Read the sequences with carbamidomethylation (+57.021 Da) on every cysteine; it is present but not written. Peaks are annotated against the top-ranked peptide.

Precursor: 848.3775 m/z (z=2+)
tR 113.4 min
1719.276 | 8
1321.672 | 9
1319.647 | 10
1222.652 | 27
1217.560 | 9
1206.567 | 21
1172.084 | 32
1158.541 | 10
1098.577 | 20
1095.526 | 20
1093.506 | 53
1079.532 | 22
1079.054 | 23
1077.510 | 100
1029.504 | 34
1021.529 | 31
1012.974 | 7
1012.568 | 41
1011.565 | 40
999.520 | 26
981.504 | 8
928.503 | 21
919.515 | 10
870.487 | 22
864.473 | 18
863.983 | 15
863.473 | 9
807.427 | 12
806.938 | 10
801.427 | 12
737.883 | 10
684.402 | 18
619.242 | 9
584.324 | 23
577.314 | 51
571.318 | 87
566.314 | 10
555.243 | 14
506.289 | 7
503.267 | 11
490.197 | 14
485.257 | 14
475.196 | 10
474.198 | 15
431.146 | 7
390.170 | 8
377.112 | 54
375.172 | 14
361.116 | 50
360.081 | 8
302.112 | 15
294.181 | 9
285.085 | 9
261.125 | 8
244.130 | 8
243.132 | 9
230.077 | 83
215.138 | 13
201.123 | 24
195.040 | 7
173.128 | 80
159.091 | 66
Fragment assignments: 1077.510 is y9, 230.077 is b2, 159.091 is imm. W, 377.112 is b3, 577.314 is y4, 1206.567 is y10, 375.172 is int NM(ox)L, 490.197 is b4, 555.243 is b5-CH4SO, 1319.647 is y11, 294.181 is y2, 619.242 is b5, 390.170 is int M(ox)LE
Candidate: DNM(ox)LEPSANMPWFK
Conf.: high
Elemental formula: C75H110N18O23S2
Calculated monoisotopic mass: 1694.7433 Da
Matched intensity: 31%
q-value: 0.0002
Termini: one end was not made by the enzyme

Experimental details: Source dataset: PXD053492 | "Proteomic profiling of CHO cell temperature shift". Species sampled: Cricetulus griseus. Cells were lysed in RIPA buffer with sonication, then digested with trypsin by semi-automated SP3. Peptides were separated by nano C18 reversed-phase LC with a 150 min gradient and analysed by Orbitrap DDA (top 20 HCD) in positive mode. Conditions of this sample: strain: CHO-K1 (monoclonal antibody producing); material: cells; medium: SFM-II; treatment: 37 °C (no shift). Proteins were proteolysed with trypsin. MS/MS on Orbitrap Eclipse, fragmentation by HCD.